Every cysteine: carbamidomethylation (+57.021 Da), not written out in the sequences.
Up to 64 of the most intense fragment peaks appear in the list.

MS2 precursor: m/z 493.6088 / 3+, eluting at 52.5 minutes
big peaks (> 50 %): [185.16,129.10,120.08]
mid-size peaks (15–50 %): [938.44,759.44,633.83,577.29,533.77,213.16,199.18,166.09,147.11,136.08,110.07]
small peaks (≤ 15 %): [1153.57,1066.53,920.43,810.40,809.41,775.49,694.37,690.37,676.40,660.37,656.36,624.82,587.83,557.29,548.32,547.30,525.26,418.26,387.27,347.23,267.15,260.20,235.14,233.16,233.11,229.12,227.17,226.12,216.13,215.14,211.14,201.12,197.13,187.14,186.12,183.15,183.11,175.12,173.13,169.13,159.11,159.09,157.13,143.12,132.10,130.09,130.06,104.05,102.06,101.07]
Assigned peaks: 147.11 is y1; 260.20 is y2; 347.23 is y3; 418.26 is y4; 547.30 is y5; 694.37 is y6; 809.41 is y7; 938.44 is y8; 1066.53 is y9; 533.77 is y9++; 1153.57 is y10; 577.29 is y10++; 633.83 is y11++; 690.37 is y12++; 213.16 is b2; 129.10 is y1-H2O; 130.09 is y1-NH3; 201.12 is y4-NH3++; 920.43 is y8-H2O; 525.26 is y9-NH3++; 624.82 is y11-H2O++; 185.16 is a2; 199.18 is internal-IL-CO; 216.13 is internal-SK; 227.17 is internal-IL; 102.06 is Imm-E; 120.08 is Imm-F
Best match: VILSKEDFEASLK, very strong, 99%
Modifications: none
Elemental formula: C67H111N15O22
Theoretical neutral mass: 1477.8028 Da
Intensity explained: 63%
Source protein: Thioredoxin domain-containing protein 2 (TXNDC2, Q86VQ3)
Protein's organism: Homo sapiens
Observed mass: 1477.805 Da

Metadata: The sample material stems from Homo sapiens. Experimental condition: material: ejaculated spermatozoa. Cleaved with trypsin. The method of fragmentation was HCD.